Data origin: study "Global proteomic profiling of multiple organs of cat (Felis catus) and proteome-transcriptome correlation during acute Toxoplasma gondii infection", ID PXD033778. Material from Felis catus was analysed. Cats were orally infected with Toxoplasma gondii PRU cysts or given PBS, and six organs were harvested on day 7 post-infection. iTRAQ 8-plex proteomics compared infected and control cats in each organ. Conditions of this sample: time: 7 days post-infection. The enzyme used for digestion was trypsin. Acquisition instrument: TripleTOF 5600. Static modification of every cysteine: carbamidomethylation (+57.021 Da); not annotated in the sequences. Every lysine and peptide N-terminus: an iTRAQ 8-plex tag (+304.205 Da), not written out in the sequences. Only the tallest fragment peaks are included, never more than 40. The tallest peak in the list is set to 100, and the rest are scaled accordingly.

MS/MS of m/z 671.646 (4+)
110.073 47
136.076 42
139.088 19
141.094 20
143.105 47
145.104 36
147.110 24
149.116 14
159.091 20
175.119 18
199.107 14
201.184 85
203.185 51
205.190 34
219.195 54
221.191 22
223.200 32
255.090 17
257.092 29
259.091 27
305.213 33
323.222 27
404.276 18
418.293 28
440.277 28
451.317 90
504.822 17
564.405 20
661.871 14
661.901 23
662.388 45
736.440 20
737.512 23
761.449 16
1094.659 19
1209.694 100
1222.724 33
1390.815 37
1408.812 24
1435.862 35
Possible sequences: {"VKGDVDVSLPTVEGDLK": 0.99}
Elemental formula: C98[13C]21H203N28[15N]3O37 | Backbone bonds with an ion: 8 of 16 | Protein's organism: Felis catus
Annotated peaks: y1 at 451.317 | y2 at 564.405 | y4 at 736.440 | b1 at 404.276 | b4²⁺ at 504.822 | b6 at 1222.724 | b8 at 1408.812 | b9²⁺ at 761.449 | y3-NH3 at 662.388 | b8-H2O at 1390.815 | tag ion at 305.213